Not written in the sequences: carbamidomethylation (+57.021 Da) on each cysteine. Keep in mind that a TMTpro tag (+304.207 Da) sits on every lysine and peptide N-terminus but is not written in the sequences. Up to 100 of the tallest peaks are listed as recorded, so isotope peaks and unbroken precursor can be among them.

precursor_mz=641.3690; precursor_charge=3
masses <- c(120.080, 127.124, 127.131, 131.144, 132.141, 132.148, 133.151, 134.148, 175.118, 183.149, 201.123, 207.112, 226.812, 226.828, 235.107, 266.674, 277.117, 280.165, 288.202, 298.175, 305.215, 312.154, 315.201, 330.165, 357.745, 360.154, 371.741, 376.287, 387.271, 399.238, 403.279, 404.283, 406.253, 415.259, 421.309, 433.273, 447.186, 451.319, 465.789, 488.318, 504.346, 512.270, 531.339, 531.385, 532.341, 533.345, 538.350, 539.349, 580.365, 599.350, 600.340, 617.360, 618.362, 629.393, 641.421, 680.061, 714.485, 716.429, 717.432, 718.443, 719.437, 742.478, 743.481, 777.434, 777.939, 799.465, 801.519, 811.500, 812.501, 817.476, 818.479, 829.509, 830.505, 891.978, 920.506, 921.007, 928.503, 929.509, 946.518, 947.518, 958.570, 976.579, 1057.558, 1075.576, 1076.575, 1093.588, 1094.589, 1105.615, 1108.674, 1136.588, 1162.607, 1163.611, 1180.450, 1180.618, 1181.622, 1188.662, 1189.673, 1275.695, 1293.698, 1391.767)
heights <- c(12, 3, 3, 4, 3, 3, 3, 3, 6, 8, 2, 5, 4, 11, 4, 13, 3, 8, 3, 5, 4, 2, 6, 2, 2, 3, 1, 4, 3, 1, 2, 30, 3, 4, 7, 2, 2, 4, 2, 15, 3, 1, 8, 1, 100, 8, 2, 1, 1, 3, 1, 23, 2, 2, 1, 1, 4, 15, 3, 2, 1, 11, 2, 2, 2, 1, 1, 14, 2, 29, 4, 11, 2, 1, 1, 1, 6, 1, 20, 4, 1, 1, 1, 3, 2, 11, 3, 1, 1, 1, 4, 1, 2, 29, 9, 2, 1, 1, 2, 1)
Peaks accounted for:
175.118,y1
288.202,y2
387.271,y3
488.318,y4
617.360,y5
716.429,y6
817.476,y7
946.518,y8
1093.588,y9
1180.618,y10
1293.698,y11
404.283,b1
532.341,b2
629.393,b3
742.478,b4
829.509,b5
976.579,b6
1105.615,b7
599.350,y5-18
799.465,y7-18
928.503,y8-18
1075.576,y9-18
1162.607,y10-18
1275.695,y11-18
811.500,b5-18
958.570,b6-18
1188.662,b8-18
376.287,a1
504.346,a2
714.485,a4
801.519,a5
201.123,internal LS
207.112,internal SF-28
235.107,internal SF
277.117,internal FE
280.165,internal PLS-18
298.175,internal PLS
312.154,internal ETV-18
330.165,internal ETV
120.080,imm(F)
305.215,cleaved tag
127.124,tag reporter
127.131,tag reporter
131.144,tag reporter
132.141,tag reporter
132.148,tag reporter
133.151,tag reporter
134.148,tag reporter
533.345,b2 iso1
618.362,y5 iso1
717.432,y6 iso1
743.481,b4 iso1
812.501,b5-18 iso1
818.479,y7 iso1
830.505,b5 iso1
929.509,y8-18 iso1
947.518,y8 iso1
1076.575,y9-18 iso1
1094.589,y9 iso1
1163.611,y10-18 iso1
1181.622,y10 iso1
1189.673,b8-18 iso1
Best match: VQPLSFETVETVLR
Confidence: 0.99
Calculated monoisotopic mass: 1921.0845 Da
Bonds covered: 13 of 13
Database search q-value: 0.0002
Protein match: Gene product involved in ubiquinone production (aarF, Q6MQN8)
Location: 56-69
Protein's organism: Bdellovibrio bacteriovorus
Observed mass: 1921.085 Da
Order taken from the database: none

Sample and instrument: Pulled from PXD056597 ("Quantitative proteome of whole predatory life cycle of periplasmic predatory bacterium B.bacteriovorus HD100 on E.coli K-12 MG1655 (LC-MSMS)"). organism=Bdellovibrio bacteriovorus HD100. Recorded for this sample: strain: HD100 and K-12 MG1655; material: cell pellet; genotype: wild type; medium: Ca/HEPES buffer. Peptides were generated by digestion with trypsin. For these measurements the instrument was Orbitrap Fusion Lumos.